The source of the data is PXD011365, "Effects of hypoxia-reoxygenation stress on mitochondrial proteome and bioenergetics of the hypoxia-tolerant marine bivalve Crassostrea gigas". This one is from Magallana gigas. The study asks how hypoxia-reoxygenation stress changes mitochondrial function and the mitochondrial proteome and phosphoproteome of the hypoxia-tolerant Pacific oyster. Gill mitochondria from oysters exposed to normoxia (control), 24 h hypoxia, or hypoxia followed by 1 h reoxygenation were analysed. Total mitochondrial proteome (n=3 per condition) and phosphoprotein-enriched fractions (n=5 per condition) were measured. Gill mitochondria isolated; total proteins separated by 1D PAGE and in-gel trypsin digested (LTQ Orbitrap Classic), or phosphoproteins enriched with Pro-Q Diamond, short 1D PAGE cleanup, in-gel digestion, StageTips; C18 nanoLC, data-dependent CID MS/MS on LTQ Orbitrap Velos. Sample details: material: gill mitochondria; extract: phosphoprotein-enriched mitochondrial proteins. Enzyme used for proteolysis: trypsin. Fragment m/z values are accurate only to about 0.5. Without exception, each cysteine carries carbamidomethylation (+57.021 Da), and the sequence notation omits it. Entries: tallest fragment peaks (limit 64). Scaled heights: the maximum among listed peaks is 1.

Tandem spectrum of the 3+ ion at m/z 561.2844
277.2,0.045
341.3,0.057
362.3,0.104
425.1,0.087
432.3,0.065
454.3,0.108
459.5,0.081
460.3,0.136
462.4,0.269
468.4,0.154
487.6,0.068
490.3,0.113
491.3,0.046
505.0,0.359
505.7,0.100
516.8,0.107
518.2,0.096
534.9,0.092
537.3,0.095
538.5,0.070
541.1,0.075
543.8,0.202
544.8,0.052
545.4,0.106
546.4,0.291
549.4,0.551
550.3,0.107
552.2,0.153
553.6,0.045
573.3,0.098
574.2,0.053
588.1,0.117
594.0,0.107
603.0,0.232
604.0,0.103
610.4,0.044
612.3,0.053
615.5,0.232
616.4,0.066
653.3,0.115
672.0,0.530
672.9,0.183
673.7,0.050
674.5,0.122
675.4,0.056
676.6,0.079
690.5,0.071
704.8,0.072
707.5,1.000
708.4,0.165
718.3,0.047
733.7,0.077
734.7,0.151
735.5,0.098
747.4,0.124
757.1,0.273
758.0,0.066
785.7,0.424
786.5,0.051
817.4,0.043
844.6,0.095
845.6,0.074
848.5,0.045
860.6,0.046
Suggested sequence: ESNFLGSVTGSLQSQK
Confidence in the match: secure, 99%
Next best: n/a
Modifications: none
Elemental formula: C71H116N20O27
Intensity explained: 18%
Cleavages seen: 9 of 15
Measured neutral mass: 1680.831 Da
Stretches of unproven order: E1-N3, S7-V8, S11-L12, S14-K16
Annotated peaks: y3 at 362.3 | y4 at 490.3 | y6 at 690.5 | y7 at 747.4 | y8 at 848.5 | y8++ at 425.1 | y10++ at 518.2 | y11++ at 546.4 | y12++ at 603.0 | y13++ at 676.6 | b9++ at 468.4 | b5-H2O at 573.3 | b7-NH3 at 718.3 | y4 iso1 at 491.3